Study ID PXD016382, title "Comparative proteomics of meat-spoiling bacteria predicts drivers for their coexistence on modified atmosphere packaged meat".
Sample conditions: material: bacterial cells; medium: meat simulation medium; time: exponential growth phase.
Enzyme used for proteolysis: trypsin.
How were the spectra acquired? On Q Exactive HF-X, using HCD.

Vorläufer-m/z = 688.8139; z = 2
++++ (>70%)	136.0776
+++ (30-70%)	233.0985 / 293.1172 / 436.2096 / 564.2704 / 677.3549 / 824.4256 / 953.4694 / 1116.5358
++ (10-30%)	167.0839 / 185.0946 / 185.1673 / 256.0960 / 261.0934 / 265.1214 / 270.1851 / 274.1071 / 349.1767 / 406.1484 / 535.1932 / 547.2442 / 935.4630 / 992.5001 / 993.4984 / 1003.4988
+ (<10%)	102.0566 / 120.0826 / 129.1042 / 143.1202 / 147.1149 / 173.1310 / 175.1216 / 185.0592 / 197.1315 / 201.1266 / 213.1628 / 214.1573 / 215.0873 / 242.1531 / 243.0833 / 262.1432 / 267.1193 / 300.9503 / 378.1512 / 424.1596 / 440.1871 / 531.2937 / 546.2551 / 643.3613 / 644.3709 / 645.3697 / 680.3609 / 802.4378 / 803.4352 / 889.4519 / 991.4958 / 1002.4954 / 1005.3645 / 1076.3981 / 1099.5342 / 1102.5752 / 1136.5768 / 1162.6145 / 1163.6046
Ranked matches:
  EMYEFIQSSDK (99%)
PTMs: none | Chemical formula: C60H89N13O22S | Theoretical neutral mass: 1375.5966 Da | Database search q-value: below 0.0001
Peak assignments: 136.0776 is immonium Y, 824.4256 is y7, 233.0985 is a2, 293.1172 is internal YE, 677.3549 is y6, 1116.5358 is y9, 953.4694 is y8, 564.2704 is y5, 436.2096 is y4, 261.0934 is b2, 406.1484 is b3-H2O, 535.1932 is b4-H2O, 547.2442 is y5-NH3, 265.1214 is internal YE-CO, 935.4630 is y8-H2O, 349.1767 is y3, 440.1871 is internal YEF, 546.2551 is y5-H2O, 147.1149 is y1, 243.0833 is b2-H2O, 102.0566 is a1, 214.1573 is internal IQ-CO, 262.1432 is y2, 129.1042 is y1-H2O, 424.1596 is b3, 120.0826 is immonium F, 242.1531 is internal IQ